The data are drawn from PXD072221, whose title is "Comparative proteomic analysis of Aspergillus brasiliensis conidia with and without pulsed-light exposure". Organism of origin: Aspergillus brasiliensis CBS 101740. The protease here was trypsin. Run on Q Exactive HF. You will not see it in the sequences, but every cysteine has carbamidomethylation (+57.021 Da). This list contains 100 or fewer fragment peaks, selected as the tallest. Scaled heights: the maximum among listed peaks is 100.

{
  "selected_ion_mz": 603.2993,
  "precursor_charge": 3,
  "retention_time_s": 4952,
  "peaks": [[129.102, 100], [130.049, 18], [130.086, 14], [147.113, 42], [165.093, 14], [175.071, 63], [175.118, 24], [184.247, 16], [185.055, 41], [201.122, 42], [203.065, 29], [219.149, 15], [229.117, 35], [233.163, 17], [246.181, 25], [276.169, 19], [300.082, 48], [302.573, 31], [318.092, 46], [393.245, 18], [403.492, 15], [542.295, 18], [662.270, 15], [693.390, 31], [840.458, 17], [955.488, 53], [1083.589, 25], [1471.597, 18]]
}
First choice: DSDLFFKDFSNVFVK (99%)
Modified residues: none
Cleavages seen: 9 of 14
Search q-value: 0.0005
From protein: Peroxidase (ASPBRDRAFT_179180, A0A1L9UHG4)
Residues: 330-344
What each peak is:
y1-H2O 129.102
y1-NH3 130.086
y1 147.113
a2 175.071
b2-H2O 185.055
internal DL-CO 201.122
b2 203.065
internal DL 229.117
y2 246.181
internal FK 276.169
b3-H2O 300.082
b3 318.092
y3 393.245
y9^2 542.295
y6 693.390
y7 840.458
y8 955.488
y9 1083.589